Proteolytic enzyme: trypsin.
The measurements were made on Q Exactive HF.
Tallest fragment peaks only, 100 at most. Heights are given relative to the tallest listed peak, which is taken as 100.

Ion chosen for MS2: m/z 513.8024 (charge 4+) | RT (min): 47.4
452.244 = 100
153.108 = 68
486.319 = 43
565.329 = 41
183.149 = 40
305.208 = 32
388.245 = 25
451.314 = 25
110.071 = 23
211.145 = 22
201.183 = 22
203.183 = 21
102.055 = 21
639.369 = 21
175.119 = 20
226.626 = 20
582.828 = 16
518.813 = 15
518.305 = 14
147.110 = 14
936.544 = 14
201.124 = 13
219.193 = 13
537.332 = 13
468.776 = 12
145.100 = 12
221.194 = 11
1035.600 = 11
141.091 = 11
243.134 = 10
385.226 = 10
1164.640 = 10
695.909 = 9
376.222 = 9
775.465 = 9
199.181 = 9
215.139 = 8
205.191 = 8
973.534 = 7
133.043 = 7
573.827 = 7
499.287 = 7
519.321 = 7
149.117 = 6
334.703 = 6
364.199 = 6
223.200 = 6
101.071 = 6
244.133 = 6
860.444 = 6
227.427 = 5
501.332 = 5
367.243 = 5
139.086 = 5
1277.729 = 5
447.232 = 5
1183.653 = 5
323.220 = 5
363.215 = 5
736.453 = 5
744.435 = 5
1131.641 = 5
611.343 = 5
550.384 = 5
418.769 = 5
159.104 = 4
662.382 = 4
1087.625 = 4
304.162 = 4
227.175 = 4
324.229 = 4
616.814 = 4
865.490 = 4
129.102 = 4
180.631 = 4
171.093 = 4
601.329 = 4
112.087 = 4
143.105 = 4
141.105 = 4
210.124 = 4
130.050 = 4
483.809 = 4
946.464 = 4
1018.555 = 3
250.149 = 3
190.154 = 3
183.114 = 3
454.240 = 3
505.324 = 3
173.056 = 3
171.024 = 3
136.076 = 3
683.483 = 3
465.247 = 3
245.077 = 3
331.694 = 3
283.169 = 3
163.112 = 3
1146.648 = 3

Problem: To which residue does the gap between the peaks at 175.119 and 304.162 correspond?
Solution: The separation is 129.043, consistent with glutamate (E) at residue mass 129.043.

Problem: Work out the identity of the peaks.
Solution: 175.119 = y(1), 304.162 = y(2), 736.453 = y(3), 865.490 = y(4), 936.544 = y(5), 468.776 = y(5)^2+, 1035.600 = y(6), 518.305 = y(6)^2+, 1164.640 = y(7), 582.828 = y(7)^2+, 1277.729 = y(8), 639.369 = y(8)^2+, 695.909 = y(9)^2+, 744.435 = y(10)^2+, 452.244 = b(1), 565.329 = b(2), 662.382 = b(3), 775.465 = b(4), 1146.648 = y(7)-H2O, 573.827 = y(7)-H2O^2+, 501.332 = b(2)-CH4SO, 537.332 = a(2), 324.229 = LPL internal, 102.055 = immonium E, 112.087 = immonium R-NH3, 305.208 = cleaved tag

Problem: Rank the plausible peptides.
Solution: (itraq8)-M(ox)LPLLEVAEK(itraq8)ER (confidence 99%)

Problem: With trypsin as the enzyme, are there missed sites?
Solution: The count is 1, after K10.

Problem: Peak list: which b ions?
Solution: b1, b2, b3 and b4.